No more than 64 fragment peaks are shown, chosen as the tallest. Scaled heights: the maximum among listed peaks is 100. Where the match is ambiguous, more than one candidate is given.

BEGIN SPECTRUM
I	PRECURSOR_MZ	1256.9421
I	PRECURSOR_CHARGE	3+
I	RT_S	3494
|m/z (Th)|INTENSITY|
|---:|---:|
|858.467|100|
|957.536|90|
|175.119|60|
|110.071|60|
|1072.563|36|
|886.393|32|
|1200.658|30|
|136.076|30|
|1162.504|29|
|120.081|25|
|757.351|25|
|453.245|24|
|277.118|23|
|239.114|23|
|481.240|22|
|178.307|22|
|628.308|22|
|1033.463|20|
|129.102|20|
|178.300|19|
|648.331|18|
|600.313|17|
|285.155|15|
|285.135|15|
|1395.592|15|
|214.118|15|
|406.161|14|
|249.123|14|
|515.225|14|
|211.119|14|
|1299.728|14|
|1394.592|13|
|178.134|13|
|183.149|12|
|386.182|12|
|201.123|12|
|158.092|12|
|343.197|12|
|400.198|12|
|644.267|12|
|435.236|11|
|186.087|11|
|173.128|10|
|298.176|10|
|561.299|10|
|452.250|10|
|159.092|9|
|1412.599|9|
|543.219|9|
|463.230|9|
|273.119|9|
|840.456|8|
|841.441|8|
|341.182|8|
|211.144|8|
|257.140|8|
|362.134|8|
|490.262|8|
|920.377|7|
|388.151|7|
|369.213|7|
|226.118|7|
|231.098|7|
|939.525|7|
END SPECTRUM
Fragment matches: y1+ at 175.119 | y4+ at 490.262 | y5+ at 561.299 | y6+ at 648.331 | y8+ at 858.467 | y9+ at 957.536 | y10+ at 1072.563 | y11+ at 1200.658 | y12+ at 1299.728 | b4+ at 481.240 | b5+ at 628.308 | b6+ at 757.351 | b7+ at 886.393 | b8+ at 1033.463 | b9+ at 1162.504 | b11+ at 1412.599 | y1-NH3+ at 158.092 | y2-NH3+ at 273.119 | y8-H2O+ at 840.456 | y8-NH3+ at 841.441 | y9-H2O+ at 939.525 | b4-H2O+ at 463.230 | b11-H2O+ at 1394.592 | a4+ at 453.245 | a5+ at 600.313 | int. SL-CO at 173.128 | int. PI-CO at 183.149 | int. NA at 186.087 | int. SL at 201.123 | int. TH-CO at 211.119 | int. PI at 211.144 | int. VN at 214.118 | int. ET at 231.098 | int. TH at 239.114 | int. FE-CO at 249.123 | int. HF-CO at 257.140 | int. FE at 277.118 | int. HF at 285.135 | int. VNA at 285.155 | int. PIS at 298.176 | int. VKD at 343.197 | int. PISA at 369.213 | int. THF at 386.182 | int. FEE-H2O at 388.151 | int. FEE at 406.161 | int. ETHF at 515.225 | int. HFEE at 543.219 | imm(H) at 110.071 | imm(F) at 120.081 | imm(Y) at 136.076 | b11-H2O+ iso1 at 1395.592
Possible sequences:
1. LETHFEEFEYSLVNAVDDTTEVKDVPISATVDR	firm
Modifications: none
Calculated mass: 3767.8054 Da
Error: -0.2 ppm
Explained intensity: 87%
Species: Scylla paramamosain
Observed mass: 3767.804 Da

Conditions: The sample under study is from Scylla paramamosain. Digestion protease: trypsin. Acquired on Orbitrap Fusion Lumos with HCD.